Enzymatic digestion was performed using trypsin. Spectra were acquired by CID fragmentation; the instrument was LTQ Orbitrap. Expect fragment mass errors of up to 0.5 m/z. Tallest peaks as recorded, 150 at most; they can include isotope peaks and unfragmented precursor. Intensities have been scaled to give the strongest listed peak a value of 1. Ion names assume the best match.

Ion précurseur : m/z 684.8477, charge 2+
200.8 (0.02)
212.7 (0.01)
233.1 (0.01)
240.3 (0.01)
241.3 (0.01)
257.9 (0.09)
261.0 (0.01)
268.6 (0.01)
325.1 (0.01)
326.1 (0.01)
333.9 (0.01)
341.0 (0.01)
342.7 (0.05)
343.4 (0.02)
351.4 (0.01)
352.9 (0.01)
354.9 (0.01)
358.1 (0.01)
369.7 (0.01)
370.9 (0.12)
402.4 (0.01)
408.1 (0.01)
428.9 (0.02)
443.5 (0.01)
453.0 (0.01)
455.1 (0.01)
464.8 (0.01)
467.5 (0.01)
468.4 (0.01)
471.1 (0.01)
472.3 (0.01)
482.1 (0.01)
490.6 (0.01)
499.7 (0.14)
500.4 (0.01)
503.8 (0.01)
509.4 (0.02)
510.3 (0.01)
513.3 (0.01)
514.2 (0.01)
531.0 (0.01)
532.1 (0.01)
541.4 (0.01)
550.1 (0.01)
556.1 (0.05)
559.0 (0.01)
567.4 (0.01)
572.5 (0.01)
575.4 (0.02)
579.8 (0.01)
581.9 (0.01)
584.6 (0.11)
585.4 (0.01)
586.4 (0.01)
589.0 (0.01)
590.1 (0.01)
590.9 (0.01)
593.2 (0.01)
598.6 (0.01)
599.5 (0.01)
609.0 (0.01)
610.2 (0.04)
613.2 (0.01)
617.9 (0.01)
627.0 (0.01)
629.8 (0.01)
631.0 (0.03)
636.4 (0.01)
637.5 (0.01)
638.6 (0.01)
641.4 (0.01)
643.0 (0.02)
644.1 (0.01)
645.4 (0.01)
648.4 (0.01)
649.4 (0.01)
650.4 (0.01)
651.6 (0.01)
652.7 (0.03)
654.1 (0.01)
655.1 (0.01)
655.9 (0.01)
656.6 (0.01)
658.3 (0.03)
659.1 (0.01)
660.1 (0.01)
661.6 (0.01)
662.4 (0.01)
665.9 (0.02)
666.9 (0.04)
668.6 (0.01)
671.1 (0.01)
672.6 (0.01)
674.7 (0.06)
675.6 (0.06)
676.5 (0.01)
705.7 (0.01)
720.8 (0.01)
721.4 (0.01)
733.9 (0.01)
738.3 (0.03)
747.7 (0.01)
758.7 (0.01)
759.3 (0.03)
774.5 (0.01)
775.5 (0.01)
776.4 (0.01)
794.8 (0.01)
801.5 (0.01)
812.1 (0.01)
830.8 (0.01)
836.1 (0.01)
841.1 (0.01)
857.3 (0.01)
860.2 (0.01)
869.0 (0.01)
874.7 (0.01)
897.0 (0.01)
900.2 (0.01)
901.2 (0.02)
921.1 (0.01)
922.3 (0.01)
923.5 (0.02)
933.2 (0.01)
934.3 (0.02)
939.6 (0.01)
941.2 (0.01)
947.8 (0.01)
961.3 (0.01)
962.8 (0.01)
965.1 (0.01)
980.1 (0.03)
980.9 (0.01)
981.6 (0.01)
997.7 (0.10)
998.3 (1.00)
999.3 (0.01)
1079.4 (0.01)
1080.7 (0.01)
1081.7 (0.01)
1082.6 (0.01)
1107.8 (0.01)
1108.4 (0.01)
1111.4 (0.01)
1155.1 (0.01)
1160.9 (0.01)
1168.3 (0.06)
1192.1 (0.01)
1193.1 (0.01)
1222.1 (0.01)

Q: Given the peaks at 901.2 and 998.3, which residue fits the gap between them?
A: The match is proline (P): gap 97.1, residue mass 97.1.

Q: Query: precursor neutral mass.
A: Evaluating 2 × (m/z − 1.00728) gives 1367.681 Da.

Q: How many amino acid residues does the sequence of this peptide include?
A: A total of 12 residues.

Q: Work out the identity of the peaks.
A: 610.2 [y5], 738.3 [y6 +Q], 901.2 [y7 +Y], 998.3 [y8 +P], 499.7 [y8²⁺], 556.1 [y9²⁺ +L], 1168.3 [y10 +G], 584.6 [y10²⁺], 257.9 [b3 +SLG], 370.9 [b4 +L], 631.0 [b6 +PY], 759.3 [b7 +Q], 980.1 [y8-H2O], 980.9 [y8-H2O M+1], 999.3 [y8 M+1]

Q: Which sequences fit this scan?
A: SLGLPYQTTM(ox)NK - 0.99

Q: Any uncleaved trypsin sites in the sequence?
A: No missed cleavages.

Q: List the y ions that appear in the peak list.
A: y5, y6, y7, y8, y9 and y10.

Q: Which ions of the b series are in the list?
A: b3, b4, b6 and b7.